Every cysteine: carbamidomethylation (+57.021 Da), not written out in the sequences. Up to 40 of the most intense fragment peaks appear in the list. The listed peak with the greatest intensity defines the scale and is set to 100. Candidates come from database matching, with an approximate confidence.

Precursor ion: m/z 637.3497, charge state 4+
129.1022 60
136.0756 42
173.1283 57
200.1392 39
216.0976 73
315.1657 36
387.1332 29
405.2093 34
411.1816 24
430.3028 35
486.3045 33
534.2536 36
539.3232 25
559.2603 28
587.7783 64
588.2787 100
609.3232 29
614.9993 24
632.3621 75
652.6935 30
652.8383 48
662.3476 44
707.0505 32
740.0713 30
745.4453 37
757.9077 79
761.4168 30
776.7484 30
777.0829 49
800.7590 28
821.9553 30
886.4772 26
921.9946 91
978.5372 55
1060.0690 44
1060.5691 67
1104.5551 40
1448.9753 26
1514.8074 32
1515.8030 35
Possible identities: {"LSQVYIAEKPLSIDDIVKEGSNK": "99%"}
Mass error: +2.3 ppm; Neutral mass: 2545.370 Da; Residues the ladder does not order: L1-Q3, P10-L11, D14-I16, G20-N22
What each peak is: y4 = 405.2093, y5 +E = 534.2536, y6 +K = 662.3476, y7 +V = 761.4168, y10 +DDI = 1104.5551, y11++ +I = 609.3232, y12++ +S = 652.8383, y14 +PL = 1514.8074, y14++ = 757.9077, y15++ +K = 821.9553, y16++ +E = 886.4772, y17++ +A = 921.9946, y17+++ = 614.9993, y18++ +I = 978.5372, y18+++ = 652.6935, y19++ +Y = 1060.0690, y19+++ = 707.0505, y20+++ +V = 740.0713, b22+++ = 800.7590, y1-H2O = 129.1022, a2 = 173.1283, SQ internal = 216.0976, SQV internal = 315.1657, imm. Y = 136.0756, y19++ isotope = 1060.5691, y14 isotope = 1515.8030

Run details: Proteolysis was carried out with trypsin. MS instrument: Q Exactive.